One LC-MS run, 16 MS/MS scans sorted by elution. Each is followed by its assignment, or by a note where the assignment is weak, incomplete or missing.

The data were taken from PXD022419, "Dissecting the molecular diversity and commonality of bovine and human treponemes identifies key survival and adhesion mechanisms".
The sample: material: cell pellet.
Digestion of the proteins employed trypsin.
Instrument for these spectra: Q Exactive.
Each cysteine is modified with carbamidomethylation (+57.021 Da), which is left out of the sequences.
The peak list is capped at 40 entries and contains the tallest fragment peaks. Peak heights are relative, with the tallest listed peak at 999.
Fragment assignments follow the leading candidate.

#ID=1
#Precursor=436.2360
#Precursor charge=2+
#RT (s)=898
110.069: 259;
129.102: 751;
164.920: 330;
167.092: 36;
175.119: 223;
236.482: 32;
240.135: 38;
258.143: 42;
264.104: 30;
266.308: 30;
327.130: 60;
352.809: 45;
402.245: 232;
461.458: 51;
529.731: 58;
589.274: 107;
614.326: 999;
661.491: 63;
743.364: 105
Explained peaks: 175.119 (y1), 402.245 (y3), 614.326 (y5), 743.364 (y6), 258.143 (b2), 240.135 (b2-H2O), 327.130 (PDN internal)
Best hit: KEPDNIR, very high, 99%
Mods: none
Matched intensity: 49%
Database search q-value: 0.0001
Protein match: Exodeoxyribonuclease (exoA, A0A0B7GZ74)
Protein positions: 79-85
Order not fixed by the main ion series: P3-D4, N5-I6

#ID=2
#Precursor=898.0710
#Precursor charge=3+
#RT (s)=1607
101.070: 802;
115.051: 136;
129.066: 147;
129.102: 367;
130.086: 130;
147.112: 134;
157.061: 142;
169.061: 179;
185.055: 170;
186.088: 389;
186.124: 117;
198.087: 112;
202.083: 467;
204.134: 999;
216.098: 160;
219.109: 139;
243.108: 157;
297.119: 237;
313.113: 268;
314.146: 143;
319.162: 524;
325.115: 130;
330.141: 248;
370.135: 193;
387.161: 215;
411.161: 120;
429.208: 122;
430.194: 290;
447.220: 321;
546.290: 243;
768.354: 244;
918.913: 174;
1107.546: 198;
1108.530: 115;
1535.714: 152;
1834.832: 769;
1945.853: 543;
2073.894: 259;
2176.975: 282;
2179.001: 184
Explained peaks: 147.112 (y1), 204.134 (y2), 319.162 (y3), 447.220 (y4), 546.290 (y5), 1107.546 (y9), 1535.714 (y13), 768.354 (y13++), 1834.832 (y17), 202.083 (b2), 330.141 (b3), 387.161 (b4), 129.102 (y1-H2O), 130.086 (y1-NH3), 186.124 (y2-H2O), 429.208 (y4-H2O), 430.194 (y4-NH3), 1945.853 (y18-NH3), 185.055 (b2-NH3), 313.113 (b3-NH3), 370.135 (b4-NH3), 115.051 (GG internal), 186.088 (QG internal), 198.087 (QS-H2O internal), 216.098 (QS internal), 243.108 (NQ internal), 314.146 (QGQ internal), 101.070 (immonium Q)
Best hit: SNQGQSQQGGGQGQQDERFEVQDGK, high, 90%
Mods: none
Matched intensity: 80%
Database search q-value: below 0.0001
Protein match: Uncharacterized protein (TPHV1_370014, A0A0B7GUZ9)
Protein positions: 45-69
Order not fixed by the main ion series: S1-N2, Q5-Q8, G9-Q12, G13-D16, E17-E20

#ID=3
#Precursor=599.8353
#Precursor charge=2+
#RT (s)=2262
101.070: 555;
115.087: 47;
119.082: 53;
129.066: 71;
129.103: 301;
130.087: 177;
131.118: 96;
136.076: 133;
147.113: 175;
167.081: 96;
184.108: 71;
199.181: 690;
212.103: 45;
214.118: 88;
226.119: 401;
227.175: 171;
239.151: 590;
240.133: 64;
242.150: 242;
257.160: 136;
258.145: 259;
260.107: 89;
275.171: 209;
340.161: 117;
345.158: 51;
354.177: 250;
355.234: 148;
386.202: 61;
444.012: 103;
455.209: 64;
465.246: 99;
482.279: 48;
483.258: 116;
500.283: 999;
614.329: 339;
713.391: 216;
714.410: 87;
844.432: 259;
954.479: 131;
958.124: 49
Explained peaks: 147.113 (y1), 275.171 (y2), 500.283 (y4), 614.329 (y5), 713.391 (y6), 844.432 (y7), 227.175 (b2), 355.234 (b3), 129.103 (y1-H2O), 130.087 (y1-NH3), 257.160 (y2-H2O), 258.145 (y2-NH3), 386.202 (y3-NH3), 483.258 (y4-NH3), 199.181 (a2), 184.108 (NP-CO internal), 212.103 (NP internal), 214.118 (VN internal), 226.119 (PQ internal), 242.150 (LQ internal), 260.107 (QM internal), 340.161 (NPQ internal), 345.158 (MVN internal), 354.177 (PQQ internal), 101.070 (immonium Q)
Best hit: ILQMVNPQQK, very high, 99%
Mods: none
Matched intensity: 78%
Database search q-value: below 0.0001
Order not fixed by the main ion series: P7-Q8

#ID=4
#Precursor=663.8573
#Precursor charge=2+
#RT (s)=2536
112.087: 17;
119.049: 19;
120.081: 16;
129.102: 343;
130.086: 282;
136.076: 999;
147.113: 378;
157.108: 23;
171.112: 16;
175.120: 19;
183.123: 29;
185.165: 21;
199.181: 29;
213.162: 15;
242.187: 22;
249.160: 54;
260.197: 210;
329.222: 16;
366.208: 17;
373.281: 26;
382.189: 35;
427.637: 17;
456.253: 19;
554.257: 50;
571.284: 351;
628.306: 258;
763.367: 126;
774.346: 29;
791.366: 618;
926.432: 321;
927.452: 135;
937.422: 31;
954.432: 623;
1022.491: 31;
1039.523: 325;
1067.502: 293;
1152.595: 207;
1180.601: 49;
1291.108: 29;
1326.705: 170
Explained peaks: 147.113 (y1), 260.197 (y2), 373.281 (y3), 456.253 (b4), 571.284 (b5), 628.306 (b6), 791.366 (b7), 954.432 (b8), 1180.601 (b10), 129.102 (y1-H2O), 130.086 (y1-NH3), 242.187 (y2-H2O), 1152.595 (y10-H2O), 554.257 (b5-NH3), 774.346 (b7-NH3), 926.432 (a8), 1326.705 (p), 171.112 (AV internal), 112.087 (immonium R-NH3), 136.076 (immonium Y)
Best hit: RAVEDGYYLLK, very high, 99%
Mods: none
Matched intensity: 80%
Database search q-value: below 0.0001
Protein match: Electron transfer flavoprotein subunit beta (etfB, A0A0B7GYW9)
Protein positions: 159-169
Order not fixed by the main ion series: R1-E4

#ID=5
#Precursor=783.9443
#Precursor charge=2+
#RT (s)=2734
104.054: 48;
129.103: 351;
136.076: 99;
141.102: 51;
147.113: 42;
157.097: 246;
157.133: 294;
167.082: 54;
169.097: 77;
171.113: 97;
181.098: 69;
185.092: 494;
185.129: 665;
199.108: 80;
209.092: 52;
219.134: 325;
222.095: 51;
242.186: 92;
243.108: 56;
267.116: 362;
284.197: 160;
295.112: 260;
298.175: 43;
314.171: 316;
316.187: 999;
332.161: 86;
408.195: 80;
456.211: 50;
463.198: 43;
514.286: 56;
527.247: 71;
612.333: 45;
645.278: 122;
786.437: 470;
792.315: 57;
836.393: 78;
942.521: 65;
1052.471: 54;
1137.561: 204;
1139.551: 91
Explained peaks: 147.113 (y1), 786.437 (y8), 942.521 (y10), 185.129 (b2), 284.197 (b3), 129.103 (y1-H2O), 242.186 (y2-H2O), 514.286 (y5-NH3), 157.133 (a2), 314.171 (EAL internal), 456.211 (PGTAE internal), 527.247 (PGTAEA internal)
Best hit: AIVVNQGVPGTAEALK, high, 90%
Mods: none
Matched intensity: 38%
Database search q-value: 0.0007
Protein match: DUF3798 domain-containing protein (FUT82_04205, A0A0B7GZD5)
Protein positions: 107-122
Order not fixed by the main ion series: A1-I2, V4-Q6, G7-V8, P9-L15
Likely also present: MYLKGQDSEPTPSL [z=2] - 219.134 (y2), 295.112 (b2), 316.187 (y3), 408.195 (b3), 836.393 (b7), 1052.471 (b9)

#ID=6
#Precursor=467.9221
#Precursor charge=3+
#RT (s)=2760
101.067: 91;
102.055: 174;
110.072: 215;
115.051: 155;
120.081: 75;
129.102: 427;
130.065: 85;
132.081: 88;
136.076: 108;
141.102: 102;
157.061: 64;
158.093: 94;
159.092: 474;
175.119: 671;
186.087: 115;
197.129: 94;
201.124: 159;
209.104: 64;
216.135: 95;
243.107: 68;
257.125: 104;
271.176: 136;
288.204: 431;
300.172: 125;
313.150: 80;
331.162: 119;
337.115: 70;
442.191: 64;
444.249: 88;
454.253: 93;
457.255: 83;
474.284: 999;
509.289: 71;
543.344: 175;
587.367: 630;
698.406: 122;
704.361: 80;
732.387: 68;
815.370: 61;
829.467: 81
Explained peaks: 175.119 (y1), 288.204 (y2), 474.284 (y3), 587.367 (y4), 829.467 (y7), 216.135 (b2), 331.162 (b3), 444.249 (b4), 158.093 (y1-NH3), 271.176 (y2-NH3), 457.255 (y3-NH3), 698.406 (y5-NH3), 313.150 (b3-H2O), 115.051 (GG internal), 186.087 (GQ internal), 243.107 (GGQ internal), 300.172 (LW internal), 102.055 (immonium E), 159.092 (immonium W)
Best hit: SKDLEGGQLWLR, very high, 99%
Mods: none
Matched intensity: 67%
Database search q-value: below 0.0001
Protein match: Lipoprotein (FUT82_13800, A0A0B7GT51)
Protein positions: 73-84
Order not fixed by the main ion series: S1-K2, G6-Q8

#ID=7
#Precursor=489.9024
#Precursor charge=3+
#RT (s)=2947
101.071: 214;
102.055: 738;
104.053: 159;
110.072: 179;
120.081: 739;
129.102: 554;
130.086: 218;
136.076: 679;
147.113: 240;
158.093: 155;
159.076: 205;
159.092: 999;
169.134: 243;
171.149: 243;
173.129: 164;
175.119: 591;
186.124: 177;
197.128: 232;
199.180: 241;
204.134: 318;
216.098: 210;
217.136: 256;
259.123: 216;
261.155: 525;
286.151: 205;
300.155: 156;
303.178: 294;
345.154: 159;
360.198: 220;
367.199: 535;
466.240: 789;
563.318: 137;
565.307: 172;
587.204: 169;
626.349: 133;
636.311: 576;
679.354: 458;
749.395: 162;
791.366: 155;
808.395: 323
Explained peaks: 175.119 (y1), 360.198 (y3), 636.311 (y5), 749.395 (y6), 216.098 (b3), 158.093 (y1-NH3), 102.055 (immonium E), 120.081 (immonium F)
Best hit: GSATCELIFENAR, high, 90%
Mods: only the fixed ones
Matched intensity: 26%
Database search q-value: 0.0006
Protein match: Cyclohex-1-ene-1-carbonyl-CoA dehydrogenase (bcd, A0A0B7GY05)
Protein positions: 208-220
Order not fixed by the main ion series: G1-A3, T4-L7, F9-E10, N11-A12
Likely also present: SAWSQVENVYQR [z=3] - 159.076 (b2), 303.178 (y2), 345.154 (b3), 466.240 (y3), 565.307 (y4), 679.354 (y5), 808.395 (y6)

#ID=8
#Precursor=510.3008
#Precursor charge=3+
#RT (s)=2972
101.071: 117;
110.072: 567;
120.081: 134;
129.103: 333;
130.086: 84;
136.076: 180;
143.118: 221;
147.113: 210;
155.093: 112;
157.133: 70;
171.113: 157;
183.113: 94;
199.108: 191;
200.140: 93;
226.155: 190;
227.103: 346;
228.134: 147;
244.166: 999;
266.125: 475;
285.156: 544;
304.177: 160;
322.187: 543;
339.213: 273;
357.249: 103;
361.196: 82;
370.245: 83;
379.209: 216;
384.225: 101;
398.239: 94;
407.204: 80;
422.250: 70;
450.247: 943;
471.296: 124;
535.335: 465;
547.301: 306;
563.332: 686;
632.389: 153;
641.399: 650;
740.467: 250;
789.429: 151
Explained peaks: 147.113 (y1), 244.166 (y2), 357.249 (y3), 471.296 (y4), 641.399 (y6), 740.467 (y7), 322.187 (b3), 450.247 (b4), 563.332 (b5), 789.429 (b7), 129.103 (y1-H2O), 130.086 (y1-NH3), 226.155 (y2-H2O), 304.177 (b3-H2O), 157.133 (a2), 422.250 (a4), 535.335 (a5), 143.118 (GL-CO internal), 171.113 (GL internal), 199.108 (PE-CO internal), 200.140 (LN-CO internal), 227.103 (PE internal), 228.134 (LN internal), 266.125 (HQ internal), 285.156 (GLN internal), 379.209 (LHQ internal), 384.225 (VGLN internal), 398.239 (GLNL internal), 101.071 (immonium Q), 110.072 (immonium H)
Best hit: ALHQIPEVGLNLPK, very high, 99%
Mods: none
Matched intensity: 86%
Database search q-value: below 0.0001
Order not fixed by the main ion series: A1-H3, P6-E7, G9-L10

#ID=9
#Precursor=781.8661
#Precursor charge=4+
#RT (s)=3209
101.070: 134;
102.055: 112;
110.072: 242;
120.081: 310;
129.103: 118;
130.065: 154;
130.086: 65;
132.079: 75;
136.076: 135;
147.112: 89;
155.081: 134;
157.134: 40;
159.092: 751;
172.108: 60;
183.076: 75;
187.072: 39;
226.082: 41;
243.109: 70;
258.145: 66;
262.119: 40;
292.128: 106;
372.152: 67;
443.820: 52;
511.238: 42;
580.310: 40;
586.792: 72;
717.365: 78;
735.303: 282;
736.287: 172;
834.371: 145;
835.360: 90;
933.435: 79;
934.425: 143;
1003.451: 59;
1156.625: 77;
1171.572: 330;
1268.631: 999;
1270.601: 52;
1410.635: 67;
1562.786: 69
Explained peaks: 147.112 (y1), 580.310 (y5), 717.365 (y6), 1171.572 (y10), 1268.631 (y11), 129.103 (y1-H2O), 130.086 (y1-NH3), 258.145 (y2-NH3), 183.076 (b2-NH3), 735.303 (b7-H2O), 736.287 (b7-NH3), 834.371 (b8-H2O), 835.360 (b8-NH3), 933.435 (b9-H2O), 934.425 (b9-NH3), 511.238 (b10-NH3++), 1410.635 (b13-NH3), 101.070 (a1), 172.108 (a2), 187.072 (EG internal), 243.109 (NQ internal), 262.119 (FN internal), 372.152 (NQE internal), 102.055 (immonium E), 110.072 (immonium H), 120.081 (immonium F), 159.092 (immonium W)
Best hit: QAEGETHVVSFNQENWPPLEDHSFAQK, low, 60%

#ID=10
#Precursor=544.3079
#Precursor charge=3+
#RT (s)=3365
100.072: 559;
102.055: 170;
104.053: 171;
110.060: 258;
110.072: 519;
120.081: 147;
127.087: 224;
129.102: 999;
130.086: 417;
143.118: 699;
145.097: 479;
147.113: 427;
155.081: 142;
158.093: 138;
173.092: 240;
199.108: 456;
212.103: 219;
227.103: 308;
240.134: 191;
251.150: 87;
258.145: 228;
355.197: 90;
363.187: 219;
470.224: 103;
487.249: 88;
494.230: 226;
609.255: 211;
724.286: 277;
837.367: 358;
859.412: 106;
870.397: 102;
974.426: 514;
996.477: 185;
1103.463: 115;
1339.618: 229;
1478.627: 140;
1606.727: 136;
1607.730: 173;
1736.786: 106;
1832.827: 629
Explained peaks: 147.113 (y1), 129.102 (y1-H2O), 130.086 (y1-NH3), 158.093 (a2), 104.053 (immonium M)
Best hit: NAMLKDGVAMVQIIK, low, 60%
Likely also present: ATGIPEKDFLEHLDDMSEK [z=4] - 173.092 (b2), 363.187 (y3), 494.230 (y4), 609.255 (y5), 724.286 (y6), 837.367 (y7), 974.426 (y8), 1103.463 (y9), 1832.827 (y15)

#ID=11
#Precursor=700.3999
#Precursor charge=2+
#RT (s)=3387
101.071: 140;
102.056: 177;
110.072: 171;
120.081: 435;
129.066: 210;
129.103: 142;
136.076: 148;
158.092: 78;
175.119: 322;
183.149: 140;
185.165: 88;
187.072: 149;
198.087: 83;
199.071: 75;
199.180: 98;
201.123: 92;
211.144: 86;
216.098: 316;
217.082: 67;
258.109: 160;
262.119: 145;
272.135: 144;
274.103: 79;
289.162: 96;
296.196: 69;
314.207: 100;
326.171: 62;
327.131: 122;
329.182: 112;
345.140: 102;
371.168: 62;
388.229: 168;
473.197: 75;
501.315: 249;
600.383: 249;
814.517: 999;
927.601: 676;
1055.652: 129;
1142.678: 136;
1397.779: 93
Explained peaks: 175.119 (y1), 289.162 (y2), 388.229 (y3), 501.315 (y4), 600.383 (y5), 814.517 (y7), 927.601 (y8), 1055.652 (y9), 1142.678 (y10), 129.066 (b2), 258.109 (b3), 345.140 (b4), 473.197 (b5), 158.092 (y1-NH3), 272.135 (y2-NH3), 327.131 (b4-H2O), 101.071 (a2), 187.072 (GE internal), 198.087 (SQ-H2O internal), 199.071 (ES-H2O internal), 201.123 (TV internal), 216.098 (SQ internal), 217.082 (ES internal), 274.103 (GES internal), 296.196 (ITV-H2O internal), 314.207 (ITV internal), 329.182 (SQL internal), 102.056 (immonium E)
Best hit: AGESQLITVIVNR, very high, 99%
Mods: none
Matched intensity: 76%
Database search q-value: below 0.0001
Order not fixed by the main ion series: A1-G2, I7-T8

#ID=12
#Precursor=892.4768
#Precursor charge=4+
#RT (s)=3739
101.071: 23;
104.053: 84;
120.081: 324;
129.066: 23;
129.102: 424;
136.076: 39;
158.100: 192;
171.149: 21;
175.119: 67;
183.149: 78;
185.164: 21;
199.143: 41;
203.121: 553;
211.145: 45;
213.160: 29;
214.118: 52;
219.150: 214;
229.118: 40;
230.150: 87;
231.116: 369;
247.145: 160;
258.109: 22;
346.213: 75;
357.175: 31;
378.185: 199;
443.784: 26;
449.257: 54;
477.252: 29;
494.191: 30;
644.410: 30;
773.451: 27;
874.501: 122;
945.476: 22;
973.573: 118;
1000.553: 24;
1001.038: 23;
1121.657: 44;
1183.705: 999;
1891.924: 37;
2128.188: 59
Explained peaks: 175.119 (y1), 644.410 (y6), 773.451 (y7), 874.501 (y8), 973.573 (y9), 1183.705 (y11), 1000.553 (y20++), 2128.188 (y21), 231.116 (b2), 378.185 (b3), 477.252 (b4), 203.121 (a2), 449.257 (a4), 129.066 (GA internal), 171.149 (VV-CO internal), 183.149 (PI-CO internal), 185.164 (IV-CO internal), 199.143 (VV internal), 211.145 (PI internal), 213.160 (IV internal), 219.150 (VF-CO internal), 229.118 (VE internal), 230.150 (TK internal), 247.145 (VF internal), 258.109 (EQ internal), 346.213 (VFV internal), 357.175 (VEQ internal), 494.191 (SENY internal), 101.071 (immonium Q), 104.053 (immonium M), 120.081 (immonium F), 136.076 (immonium Y)
Best hit: MVFVVEQSENYIKGDTVSGATKPIVTETGLVVR, high, 90%
Mods: none
Matched intensity: 83%
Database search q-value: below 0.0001
Protein match: Elongation factor P (efp, A0A0B7GVF3)
Protein positions: 129-161
Order not fixed by the main ion series: M1-V2, V5-I12, G14-K22, P23-I24, T28-V32

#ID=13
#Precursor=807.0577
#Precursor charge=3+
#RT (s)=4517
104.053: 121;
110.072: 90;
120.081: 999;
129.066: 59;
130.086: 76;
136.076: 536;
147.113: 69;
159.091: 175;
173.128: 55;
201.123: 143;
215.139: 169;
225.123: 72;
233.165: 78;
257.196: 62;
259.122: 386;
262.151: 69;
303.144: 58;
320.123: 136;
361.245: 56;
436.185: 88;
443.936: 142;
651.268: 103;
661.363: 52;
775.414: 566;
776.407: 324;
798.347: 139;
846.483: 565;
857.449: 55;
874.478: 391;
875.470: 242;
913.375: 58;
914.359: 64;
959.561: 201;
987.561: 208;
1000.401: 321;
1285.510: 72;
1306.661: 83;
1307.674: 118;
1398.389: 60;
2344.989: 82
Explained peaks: 147.113 (y1), 436.185 (y3), 651.268 (y5), 798.347 (y6), 913.375 (y7), 1000.401 (y8), 661.363 (b5), 775.414 (b6), 874.478 (b7), 987.561 (b8), 1306.661 (b11), 130.086 (y1-NH3), 303.144 (b2-NH3), 857.449 (b7-NH3), 846.483 (a7), 959.561 (a8), 173.128 (LS-CO internal), 201.123 (LS internal), 320.123 (FGD internal), 120.081 (immonium F), 136.076 (immonium Y), 1307.674 (b11 isotope)
Best hit: YREVLNVIFGDLSDFNTCEK, very high, 99%
Mods: only the fixed ones
Matched intensity: 68%
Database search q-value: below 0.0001
Order not fixed by the main ion series: Y1-L5, F9-D11, N16-T17, C18-E19

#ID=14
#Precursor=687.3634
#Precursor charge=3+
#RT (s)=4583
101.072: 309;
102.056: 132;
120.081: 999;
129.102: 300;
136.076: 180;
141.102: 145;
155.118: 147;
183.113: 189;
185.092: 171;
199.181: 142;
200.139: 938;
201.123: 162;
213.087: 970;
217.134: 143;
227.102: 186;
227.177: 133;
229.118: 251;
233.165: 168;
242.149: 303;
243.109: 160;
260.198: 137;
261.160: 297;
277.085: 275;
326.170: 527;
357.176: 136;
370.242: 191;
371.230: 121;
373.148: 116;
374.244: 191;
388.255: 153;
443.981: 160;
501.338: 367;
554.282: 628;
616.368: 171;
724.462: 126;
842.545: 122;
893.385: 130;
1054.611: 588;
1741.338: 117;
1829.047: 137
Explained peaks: 260.198 (y2), 388.255 (y3), 501.338 (y4), 616.368 (y5), 842.545 (y7), 1054.611 (y9), 893.385 (b7), 129.102 (y1-H2O), 371.230 (y3-NH3), 200.139 (a2), 326.170 (LPD internal), 357.176 (DIQ internal), 554.282 (PDLID internal), 101.072 (immonium Q), 102.056 (immonium E), 120.081 (immonium F)
Best hit: NIQNFM(+15.99)ELPDLIDIQLK, high, 90%
Mods: oxidation on M6
Matched intensity: 53%
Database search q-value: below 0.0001
Protein match: DNA-directed RNA polymerase subunit beta (rpoB, A0A0B7GX19)
Protein positions: 16-32
Order not fixed by the main ion series: N1-E7, P9-D10, L16-K17

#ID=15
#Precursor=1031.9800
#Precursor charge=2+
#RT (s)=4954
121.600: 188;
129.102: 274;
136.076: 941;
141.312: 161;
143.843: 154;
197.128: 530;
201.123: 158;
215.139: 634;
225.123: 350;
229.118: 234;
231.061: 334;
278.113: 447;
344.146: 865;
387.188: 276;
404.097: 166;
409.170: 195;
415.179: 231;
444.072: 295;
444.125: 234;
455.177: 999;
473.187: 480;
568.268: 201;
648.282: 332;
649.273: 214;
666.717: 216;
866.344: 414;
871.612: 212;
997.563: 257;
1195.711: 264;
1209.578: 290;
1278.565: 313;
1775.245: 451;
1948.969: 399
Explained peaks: 648.282 (y5), 866.344 (y7), 1278.565 (y11), 473.187 (b4), 129.102 (y1-H2O), 387.188 (y3-H2O), 225.123 (b2-H2O), 455.177 (b4-H2O), 568.268 (b5-H2O), 215.139 (a2), 344.146 (IDD internal), 415.179 (DDLA internal)
Best hit: EIDDLAQAIIDSMNEEEK, low, 60%

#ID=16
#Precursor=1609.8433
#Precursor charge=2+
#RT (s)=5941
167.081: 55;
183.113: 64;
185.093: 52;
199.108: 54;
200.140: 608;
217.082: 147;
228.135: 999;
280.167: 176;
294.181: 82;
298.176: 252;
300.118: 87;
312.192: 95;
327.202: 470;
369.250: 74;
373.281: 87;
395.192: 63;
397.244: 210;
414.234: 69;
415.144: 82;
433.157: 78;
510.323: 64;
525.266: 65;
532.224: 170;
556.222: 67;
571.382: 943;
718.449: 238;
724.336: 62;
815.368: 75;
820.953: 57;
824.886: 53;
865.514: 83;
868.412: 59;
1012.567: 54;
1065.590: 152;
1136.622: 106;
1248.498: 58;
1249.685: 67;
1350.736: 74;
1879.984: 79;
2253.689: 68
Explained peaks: 373.281 (y3), 571.382 (y5), 718.449 (y6), 865.514 (y7), 1065.590 (y9), 1136.622 (y10), 1879.984 (y17), 228.135 (b2), 327.202 (b3), 414.234 (b4), 525.266 (b5-H2O), 200.140 (a2), 167.081 (PS-H2O internal), 185.093 (PS internal), 199.108 (PT internal), 217.082 (SE internal), 280.167 (PSL-H2O internal), 294.181 (PTL-H2O internal), 298.176 (PSL internal), 300.118 (DPS internal), 312.192 (PTL internal), 397.244 (PSLV internal), 433.157 (SETD internal)
Best hit: NIVSETDPSLVIAGEDDITLAAEFFPTLLK, high, 90%
Mods: none
Matched intensity: 81%
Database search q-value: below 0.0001
Protein match: Lipoprotein (FUT82_07175, A0A0B7GTN9)
Protein positions: 40-69
Order not fixed by the main ion series: N1-I2, E5-A13, G14-L20, A22-E23, P26-T27, L28-K30